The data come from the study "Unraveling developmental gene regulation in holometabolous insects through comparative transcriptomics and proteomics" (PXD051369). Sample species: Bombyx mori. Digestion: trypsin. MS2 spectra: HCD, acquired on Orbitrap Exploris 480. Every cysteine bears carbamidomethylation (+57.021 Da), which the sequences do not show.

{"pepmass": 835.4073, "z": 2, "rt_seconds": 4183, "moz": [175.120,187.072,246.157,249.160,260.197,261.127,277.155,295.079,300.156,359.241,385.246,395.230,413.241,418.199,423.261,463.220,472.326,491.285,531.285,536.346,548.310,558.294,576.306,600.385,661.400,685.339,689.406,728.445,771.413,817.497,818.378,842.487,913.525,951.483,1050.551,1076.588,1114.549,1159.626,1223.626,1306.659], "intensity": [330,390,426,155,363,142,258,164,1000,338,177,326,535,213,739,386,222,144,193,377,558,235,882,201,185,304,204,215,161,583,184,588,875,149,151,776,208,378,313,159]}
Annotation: 175.120 y1; 246.157 y2; 359.241 y3; 472.326 y4; 600.385 y5; 728.445 y6; 842.487 y7; 913.525 y8; 1076.588 y9; 1223.626 y10; 187.072 b2; 300.156 b3; 1159.626 y10-CH4SO; 1306.659 y11-CH4SO; 261.127 int IM(ox); 295.079 int M(ox)M(ox)
Top candidate: GEIM(ox)M(ox)YANQQLLAR - 0.99
Molecular formula: C70H116N20O23S2; Explained intensity: 46%; Bonds covered: 12 of 13; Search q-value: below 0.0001; Precursor neutral mass: 1668.800 Da